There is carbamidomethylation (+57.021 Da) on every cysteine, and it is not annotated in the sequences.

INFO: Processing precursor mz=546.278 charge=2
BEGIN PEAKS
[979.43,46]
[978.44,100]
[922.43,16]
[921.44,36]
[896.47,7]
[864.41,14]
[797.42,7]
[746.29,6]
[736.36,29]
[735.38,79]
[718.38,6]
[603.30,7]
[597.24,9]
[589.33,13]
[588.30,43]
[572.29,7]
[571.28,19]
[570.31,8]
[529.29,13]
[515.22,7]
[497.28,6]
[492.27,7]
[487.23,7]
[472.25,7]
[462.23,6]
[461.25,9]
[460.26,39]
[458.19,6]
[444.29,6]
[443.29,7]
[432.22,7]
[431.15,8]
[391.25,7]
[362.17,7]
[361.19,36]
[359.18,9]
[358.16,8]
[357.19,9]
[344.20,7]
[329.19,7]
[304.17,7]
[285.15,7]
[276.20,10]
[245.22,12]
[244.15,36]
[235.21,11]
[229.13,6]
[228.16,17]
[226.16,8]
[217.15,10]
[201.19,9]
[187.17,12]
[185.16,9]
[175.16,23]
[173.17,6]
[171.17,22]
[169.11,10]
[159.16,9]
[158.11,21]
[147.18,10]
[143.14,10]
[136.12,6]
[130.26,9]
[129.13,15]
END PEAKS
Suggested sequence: LGGEFQVGER [near certain, 99%]
Modified residues: none
Monoisotopic mass: 1090.5407 Da
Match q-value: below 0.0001
Source protein: Surface antigen (D15) (Tery_4653, Q10VV1)
Measured neutral mass: 1090.541 Da
Residues the ladder does not order: none
Peak annotations:
BEGIN PEAKS
[979.43,46] = y9 isotope
[978.44,100] = y9
[922.43,16] = y8 isotope
[921.44,36] = y8
[896.47,7] = n/a
[864.41,14] = y7
[797.42,7] = n/a
[746.29,6] = n/a
[736.36,29] = y6 isotope
[735.38,79] = y6
[718.38,6] = y6-NH3
[603.30,7] = n/a
[597.24,9] = n/a
[589.33,13] = y5 isotope
[588.30,43] = y5
[572.29,7] = y5-NH3 isotope
[571.28,19] = y5-NH3
[570.31,8] = y5-H2O
[529.29,13] = n/a
[515.22,7] = n/a
[497.28,6] = n/a
[492.27,7] = n/a
[487.23,7] = b5-NH3
[472.25,7] = n/a
[462.23,6] = n/a
[461.25,9] = n/a
[460.26,39] = y4
[458.19,6] = n/a
[444.29,6] = n/a
[443.29,7] = y4-NH3
[432.22,7] = n/a
[431.15,8] = n/a
[391.25,7] = n/a
[362.17,7] = y3 isotope
[361.19,36] = y3
[359.18,9] = y6-H2O^2+
[358.16,8] = n/a
[357.19,9] = b4
[344.20,7] = y3-NH3
[329.19,7] = a4
[304.17,7] = y2
[285.15,7] = n/a
[276.20,10] = n/a
[245.22,12] = n/a
[244.15,36] = n/a
[235.21,11] = n/a
[229.13,6] = n/a
[228.16,17] = b3
[226.16,8] = n/a
[217.15,10] = n/a
[201.19,9] = n/a
[187.17,12] = n/a
[185.16,9] = n/a
[175.16,23] = y1
[173.17,6] = n/a
[171.17,22] = b2
[169.11,10] = n/a
[159.16,9] = n/a
[158.11,21] = y1-NH3
[147.18,10] = n/a
[143.14,10] = a2
[136.12,6] = n/a
[130.26,9] = n/a
[129.13,15] = n/a
END PEAKS

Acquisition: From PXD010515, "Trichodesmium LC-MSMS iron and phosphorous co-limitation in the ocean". Sample: Trichodesmium erythraeum IMS101. The sample: strain: IMS101. The peptides result from digestion with trypsin. Instrument used: Orbitrap Fusion. The fragment scans are low resolution (about ±0.5 m/z).